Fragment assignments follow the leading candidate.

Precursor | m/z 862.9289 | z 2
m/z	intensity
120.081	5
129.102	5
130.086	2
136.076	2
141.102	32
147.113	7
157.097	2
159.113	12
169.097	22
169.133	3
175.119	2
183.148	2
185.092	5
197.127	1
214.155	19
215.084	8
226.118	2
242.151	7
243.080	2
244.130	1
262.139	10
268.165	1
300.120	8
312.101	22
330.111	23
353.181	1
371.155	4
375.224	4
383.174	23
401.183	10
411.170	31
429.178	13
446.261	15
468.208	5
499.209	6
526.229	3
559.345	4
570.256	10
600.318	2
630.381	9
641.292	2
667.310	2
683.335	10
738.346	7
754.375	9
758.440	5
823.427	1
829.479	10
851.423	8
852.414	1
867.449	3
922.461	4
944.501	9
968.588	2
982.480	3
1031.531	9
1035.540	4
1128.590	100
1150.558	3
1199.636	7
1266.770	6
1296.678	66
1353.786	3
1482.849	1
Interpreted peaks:
y11	1128.59
y13	1296.68
int. PA-CO	141.10
b4-H2O	411.17
b3	330.11
b3-H2O	312.10
int. PA	169.10
y4	446.26
b4	429.18
a4	401.18
y8	829.48
y2	262.14
int. PSDAQA	570.26
y6	630.38
y9	944.50
y10	1031.53
int. PSD	300.12
a2	215.08
y12	1199.64
y1	147.11
int. PAPSD	468.21
y7	758.44
y1-H2O	129.10
int. PS	185.09
int. APSD	371.16
y5	559.35
y3	375.22
b5	526.23
int. VP-CO	169.13
y1-NH3	130.09
b2	243.08
y12 2+	600.32
int. PS-CO	157.10
int. VP	197.13
int. PAPS	353.18
y2-H2O	244.13
int. VPA	268.17
Top hit: C[Pyro-carbamidomethyl]VSVPAPSDAQAIALDK (more likely than not, 75%) or other (less likely, 25%)

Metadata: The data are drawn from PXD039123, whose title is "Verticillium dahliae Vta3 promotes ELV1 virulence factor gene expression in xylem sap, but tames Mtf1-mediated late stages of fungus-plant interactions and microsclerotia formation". The material is from Verticillium dahliae JR2. Recorded for this sample: strain: JR2; material: mycelium; medium: potato dextrose medium; time: 5 days growth; extract: GFP-Trap pull-down eluate. Protease: trypsin. The instrument in this experiment was Q Exactive HF. Where isotope peaks gave a fragment's charge, it was converted to its singly charged m/z.